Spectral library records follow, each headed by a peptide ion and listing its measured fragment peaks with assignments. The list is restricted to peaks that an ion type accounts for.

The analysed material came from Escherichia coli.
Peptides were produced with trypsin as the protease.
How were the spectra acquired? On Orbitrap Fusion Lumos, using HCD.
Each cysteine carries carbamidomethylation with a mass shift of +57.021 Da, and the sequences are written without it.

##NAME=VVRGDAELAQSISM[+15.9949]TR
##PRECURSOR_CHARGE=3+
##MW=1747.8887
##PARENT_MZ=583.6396
Product m/z | I(rel) | assignment
--- | --- | ---
175.1194 | 6 | y1
200.1035 | 13 | internal AQ
276.1675 | 11 | y2
364.1917 | 10 | b7++
410.7044 | 22 | y7-H2O++
419.7097 | 16 | y7++
420.7339 | 35 | b8++
423.2035 | 13 | y3
446.2375 | 13 | y4-CH4SO
455.2281 | 6 | y8++
456.2527 | 31 | b9++
510.2360 | 82 | y4
520.2821 | 30 | b10++
554.7930 | 27 | b11-H2O++
559.3220 | 8 | y5-CH4SO
563.7984 | 28 | b11++
577.6357 | 33 | p-H2O+++
598.3325 | 8 | b6
611.3351 | 13 | b12-H2O++
623.3204 | 45 | y5
646.3543 | 17 | y6-CH4SO
710.3531 | 100 | y6
727.3765 | 78 | b7
774.4128 | 10 | y7-CH4SO
812.4655 | 5 | a8
820.4019 | 6 | y7-H2O
821.3870 | 9 | y7-NH3
838.4117 | 54 | y7
840.4603 | 69 | b8
883.5030 | 6 | a9
909.4492 | 12 | y8
911.4977 | 64 | b9
1039.5559 | 13 | b10
1108.5787 | 13 | b11-H2O
1126.5884 | 9 | b11
Estimated probability: 0.99

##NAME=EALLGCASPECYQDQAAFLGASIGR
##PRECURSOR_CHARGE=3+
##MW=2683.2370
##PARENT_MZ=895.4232
Product m/z | I(rel) | assignment
--- | --- | ---
201.0874 | 7 | b2
232.1409 | 16 | y2
244.0932 | 11 | internal QD
314.1719 | 16 | b3
345.2256 | 9 | y3
427.2564 | 10 | b4
432.2579 | 23 | y4
503.2953 | 17 | y5
560.3168 | 100 | y6
644.3094 | 8 | b6
673.4013 | 48 | y7
678.2576 | 7 | internal PECYQ
715.3470 | 18 | b7
784.3682 | 10 | b8-H2O
802.3792 | 37 | b8
820.4705 | 59 | y8
891.5079 | 62 | y9
941.9445 | 26 | y17++
962.5453 | 37 | y10
985.4591 | 14 | y18++
1028.4753 | 10 | b10
1090.6050 | 14 | y11
1129.5049 | 8 | y21++
1188.5061 | 12 | b11
1205.6312 | 22 | y12
1333.6910 | 9 | y13
1351.5719 | 9 | b12
Estimated probability: 0.95

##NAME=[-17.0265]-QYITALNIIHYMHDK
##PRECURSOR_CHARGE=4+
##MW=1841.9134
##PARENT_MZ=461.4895
Product m/z | I(rel) | assignment
--- | --- | ---
173.0927 | 5 | internal TA
200.1401 | 15 | internal LN-CO
228.1351 | 15 | internal LN
247.1086 | 13 | a2
251.1510 | 5 | internal IH
262.1407 | 8 | y2
275.1035 | 3 | b2
341.2197 | 5 | internal LNI
360.1932 | 5 | a3
388.1881 | 5 | b3
399.2002 | 9 | y3
415.6860 | 23 | y6++
428.5587 | 10 | y10+++
452.2382 | 4 | y11+++
456.9856 | 12 | p-H2O++++
457.2356 | 11 | p-NH3++++
471.2256 | 8 | b4-H2O
472.2285 | 29 | y7++
485.9206 | 12 | y12+++
489.2362 | 6 | b4
528.7704 | 22 | y8++
530.2411 | 9 | y4
542.2621 | 5 | b5-H2O
577.2787 | 26 | y9-NH3++
585.7920 | 100 | y9++
633.8211 | 33 | y10-NH3++
642.3340 | 40 | y10++
669.3398 | 17 | y11-NH3++
677.8527 | 16 | y11++
693.3047 | 20 | y5
719.8651 | 4 | y12-NH3++
728.3766 | 4 | y12++
728.8777 | 4 | y12++ isotope
812.3526 | 3 | y6-H2O
830.3640 | 33 | y6
943.4478 | 17 | y7
Estimated probability: 0.99

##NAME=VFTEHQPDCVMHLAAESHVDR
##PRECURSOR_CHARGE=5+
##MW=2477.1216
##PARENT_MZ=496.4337
Product m/z | I(rel) | assignment
--- | --- | ---
175.1196 | 10 | y1
219.1499 | 78 | a2
247.1449 | 36 | b2
263.6410 | 9 | y4++
307.1576 | 36 | y5++
368.1579 | 8 | internal TEH
371.6807 | 7 | b6++
378.8613 | 13 | y10+++
389.2157 | 19 | y3
407.1975 | 11 | y7++
422.5415 | 9 | y11+++
442.7169 | 11 | y8++
492.8315 | 70 | p-H2O^5
493.0324 | 100 | p-NH3^5
493.2331 | 62 | p-NH3^5 isotope
493.4325 | 47 | p-NH3^5 2nd isotope
493.6326 | 12 | p-NH3^5 3rd isotope
499.2585 | 14 | y9++
508.9081 | 12 | y13+++
567.7886 | 22 | y10++
579.6020 | 69 | b15+++
613.3071 | 9 | y5
633.3095 | 10 | y11++
742.3515 | 7 | b6
813.3870 | 9 | y7
820.3721 | 12 | y14++
868.8998 | 13 | b15++
884.4259 | 21 | y8
997.5067 | 7 | y9
Estimated probability: 0.99

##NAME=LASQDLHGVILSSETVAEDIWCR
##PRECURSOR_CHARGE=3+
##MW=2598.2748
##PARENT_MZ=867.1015
Product m/z | I(rel) | assignment
--- | --- | ---
173.1290 | 6 | internal LS-CO
175.1194 | 20 | y1
201.1239 | 6 | internal LS
335.1507 | 15 | y2
517.7865 | 8 | b10++
521.2307 | 31 | y3
617.8459 | 7 | b12++
634.3152 | 12 | y4
716.8785 | 6 | b14-H2O++
749.3425 | 22 | y5
767.4020 | 30 | b15-H2O++
776.4067 | 15 | b15++
804.4087 | 7 | b8-H2O
816.9367 | 28 | b16-H2O++
825.9411 | 15 | b16++
852.4548 | 11 | b17-H2O++
861.0979 | 21 | p-H2O+++
861.4681 | 7 | b17++
861.9622 | 11 | b17++ isotope
878.3851 | 44 | y6
921.4814 | 19 | b9
925.9806 | 10 | b18++
949.4222 | 100 | y7
1034.5654 | 23 | b10
1040.0366 | 13 | b20++
1048.4922 | 25 | y8
1147.6501 | 20 | b11
1149.5399 | 28 | y9
1234.6824 | 7 | b12
1450.7604 | 7 | b14
Estimated probability: 0.99

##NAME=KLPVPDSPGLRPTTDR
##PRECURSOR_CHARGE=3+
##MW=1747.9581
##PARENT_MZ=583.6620
Product m/z | I(rel) | assignment
--- | --- | ---
169.1339 | 7 | internal PV-CO
175.1194 | 4 | y1
197.1288 | 5 | internal PV
224.1763 | 2 | b2-H2O
242.1869 | 11 | b2
438.3085 | 1 | b4
503.2688 | 10 | y14+++
540.9632 | 8 | y15+++
550.2980 | 23 | y10++
577.9869 | 1 | p-NH3+++
607.8104 | 1 | y11++
647.8243 | 2 | y12-NH3++
650.3890 | 2 | b6
656.3382 | 50 | y12++
705.8729 | 4 | y13++
745.3967 | 1 | y6
754.3994 | 100 | y14++
787.9341 | 1 | b15++
810.9412 | 10 | y15++
Estimated probability: 0.99